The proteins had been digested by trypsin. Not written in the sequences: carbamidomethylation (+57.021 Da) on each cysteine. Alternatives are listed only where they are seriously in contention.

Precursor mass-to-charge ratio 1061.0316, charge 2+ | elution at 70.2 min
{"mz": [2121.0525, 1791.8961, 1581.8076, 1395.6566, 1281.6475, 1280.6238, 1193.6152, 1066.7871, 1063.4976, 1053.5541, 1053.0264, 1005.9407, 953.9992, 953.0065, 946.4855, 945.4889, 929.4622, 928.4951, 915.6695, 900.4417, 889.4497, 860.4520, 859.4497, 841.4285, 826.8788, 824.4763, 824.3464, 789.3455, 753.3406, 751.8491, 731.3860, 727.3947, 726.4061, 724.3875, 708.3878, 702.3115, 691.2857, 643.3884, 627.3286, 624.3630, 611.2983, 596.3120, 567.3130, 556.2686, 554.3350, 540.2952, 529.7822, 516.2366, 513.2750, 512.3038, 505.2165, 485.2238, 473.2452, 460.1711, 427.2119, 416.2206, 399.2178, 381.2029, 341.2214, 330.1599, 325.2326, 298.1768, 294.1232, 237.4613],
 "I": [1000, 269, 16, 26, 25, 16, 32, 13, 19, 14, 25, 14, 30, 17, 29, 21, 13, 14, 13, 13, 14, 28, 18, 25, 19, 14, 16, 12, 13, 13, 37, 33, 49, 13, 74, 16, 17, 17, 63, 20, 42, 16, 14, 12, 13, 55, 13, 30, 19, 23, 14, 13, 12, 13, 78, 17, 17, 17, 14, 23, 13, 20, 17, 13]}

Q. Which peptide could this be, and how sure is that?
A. TDLPISVDSPSADVLTEAYK (very strong, 99%)

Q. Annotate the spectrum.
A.
| m/z | ion |
|---|---|
| 2121.0525 | precursor+ |
| 1791.8961 | y17+ |
| 427.2119 | b4+ |
| 708.3878 | b7-H2O+ |
| 627.3286 | b6+ |
| 540.2952 | b5+ |
| 726.4061 | b7+ |
| 611.2983 | y5+ |
| 1193.6152 | y11+ |
| 1395.6566 | y13+ |
| 841.4285 | b8+ |
| 330.1599 | b3+ |
| 512.3038 | a5+ |
| 298.1768 | int. PIS |
| 953.0065 | y18++ |
| 1280.6238 | y12+ |
| 724.3875 | y6+ |